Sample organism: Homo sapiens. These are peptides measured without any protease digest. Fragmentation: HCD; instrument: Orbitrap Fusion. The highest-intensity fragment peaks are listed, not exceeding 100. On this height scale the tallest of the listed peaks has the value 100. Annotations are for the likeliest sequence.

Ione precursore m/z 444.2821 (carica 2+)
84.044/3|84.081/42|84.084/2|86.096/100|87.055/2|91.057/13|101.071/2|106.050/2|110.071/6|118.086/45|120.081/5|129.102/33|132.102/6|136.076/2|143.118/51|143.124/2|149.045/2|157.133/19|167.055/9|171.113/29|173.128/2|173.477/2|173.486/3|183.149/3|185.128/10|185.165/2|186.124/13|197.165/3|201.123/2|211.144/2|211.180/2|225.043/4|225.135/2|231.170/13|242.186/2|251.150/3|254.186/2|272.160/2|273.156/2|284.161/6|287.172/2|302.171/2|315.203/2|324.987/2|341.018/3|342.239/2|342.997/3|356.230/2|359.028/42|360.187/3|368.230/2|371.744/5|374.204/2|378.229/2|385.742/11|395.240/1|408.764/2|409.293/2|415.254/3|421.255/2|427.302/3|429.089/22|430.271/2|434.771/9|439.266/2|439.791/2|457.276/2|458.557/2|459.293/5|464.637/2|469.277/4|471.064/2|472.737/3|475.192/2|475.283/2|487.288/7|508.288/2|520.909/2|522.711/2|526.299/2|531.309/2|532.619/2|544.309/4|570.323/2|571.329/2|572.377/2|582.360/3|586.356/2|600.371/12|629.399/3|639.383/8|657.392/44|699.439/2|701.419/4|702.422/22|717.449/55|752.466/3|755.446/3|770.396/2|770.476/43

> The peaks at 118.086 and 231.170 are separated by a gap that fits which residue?
Gap 113.084: leucine or isoleucine (L/I), residue mass 113.084.

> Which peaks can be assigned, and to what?
118.09 is y1, 231.17 is y2, 717.45 is y7, 408.76 is y8++, 171.11 is b2, 356.23 is b4, 457.28 is b5, 544.31 is b6, 657.39 is b7, 770.48 is b8, 385.74 is b8++, 699.44 is y7-H2O, 439.27 is b5-H2O, 526.30 is b6-H2O, 639.38 is b7-H2O, 752.47 is b8-H2O, 143.12 is a2, 629.40 is a7, 173.13 is int. SL-CO, 186.12 is int. GK, 201.12 is int. SL, 284.16 is int. TSL-H2O, 287.17 is int. GKT, 302.17 is int. TSL, 374.20 is int. GKTS, 415.25 is int. TSLL, 84.08 is immonium K-NH3, 86.10 is immonium L/I

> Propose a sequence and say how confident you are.
AVGKTSLLV (confidence 0.99)